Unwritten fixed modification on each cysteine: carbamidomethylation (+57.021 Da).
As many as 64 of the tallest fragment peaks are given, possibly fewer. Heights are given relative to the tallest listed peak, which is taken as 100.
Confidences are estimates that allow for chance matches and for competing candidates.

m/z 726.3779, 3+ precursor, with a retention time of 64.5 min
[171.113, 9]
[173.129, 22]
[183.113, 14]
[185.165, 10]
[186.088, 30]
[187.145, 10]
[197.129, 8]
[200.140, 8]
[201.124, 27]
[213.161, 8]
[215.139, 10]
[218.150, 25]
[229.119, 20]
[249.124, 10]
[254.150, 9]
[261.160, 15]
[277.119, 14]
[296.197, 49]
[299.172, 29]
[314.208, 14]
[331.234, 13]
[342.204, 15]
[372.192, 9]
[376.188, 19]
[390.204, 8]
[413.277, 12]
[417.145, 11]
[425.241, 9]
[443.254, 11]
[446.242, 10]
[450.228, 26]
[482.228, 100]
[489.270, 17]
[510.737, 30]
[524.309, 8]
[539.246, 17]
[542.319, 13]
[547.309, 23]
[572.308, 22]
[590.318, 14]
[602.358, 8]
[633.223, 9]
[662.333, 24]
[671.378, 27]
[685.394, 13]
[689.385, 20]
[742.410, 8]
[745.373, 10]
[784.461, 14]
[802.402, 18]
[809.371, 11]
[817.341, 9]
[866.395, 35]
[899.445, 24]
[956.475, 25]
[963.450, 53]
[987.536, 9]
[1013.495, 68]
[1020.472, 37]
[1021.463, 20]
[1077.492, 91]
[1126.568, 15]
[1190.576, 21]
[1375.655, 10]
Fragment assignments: 482.23: y9^2+, 1077.49: y11, 1013.50: y11-CH4SO, 963.45: y9, 296.20: b3-H2O, 1020.47: y10, 866.40: y8, 186.09: GQ internal, 510.74: y10^2+, 299.17: LGQ internal, 201.12: b2, 671.38: b6-H2O, 450.23: y9-CH4SO^2+, 956.48: y10-CH4SO, 218.15: y2, 662.33: y6, 899.45: y9-CH4SO, 547.31: y5, 173.13: a2, 1190.58: y12, 229.12: VE internal, 689.39: b6, 376.19: VEF internal, 489.27: IVEF internal, 539.25: y11^2+, 342.20: IVE internal, 1126.57: y12-CH4SO, 261.16: FL internal, 183.11: b2-H2O, 314.21: b3, 277.12: EF internal, 784.46: b7-H2O, 542.32: b5, 331.23: y3, 413.28: b4, 417.15: PGM[+15.9949]D internal, 809.37: y7, 443.25: y4-NH3, 1375.66: y14, 745.37: y7-CH4SO, 185.17: IV-CO internal, 215.14: TI internal, 446.24: FLGQ internal, 249.12: EF-CO internal, 187.15: TI-CO internal, 372.19: EFL-H2O internal, 633.22: PGM[+15.9949]DSE internal, 171.11: LG internal, 524.31: b5-H2O, 390.20: EFL internal, 197.13: TI-H2O internal, 200.14: y2-H2O, 213.16: IV internal
Top hit: VTIVEFLGQIGGPGM[+15.9949]DSEIAK
Confidence in the match: near certain
PTMs: oxidation on M15
Error: +1.5 ppm
Matched intensity: 89%
Backbone bonds with an ion: 16 of 20
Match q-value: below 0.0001
Source protein: Dihydrolipoyl dehydrogenase (FUG_LOCUS350151, A0A4V6J6T5)
Location: 247-267
Stretches of unproven order: V1-T2, G8-Q9, S17-E18, A20-K21

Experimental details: The sample was obtained from Fusarium graminearum. Sample conditions: extract: stress granule-enriched fraction. Proteolysis was carried out with trypsin. The data come from Q Exactive.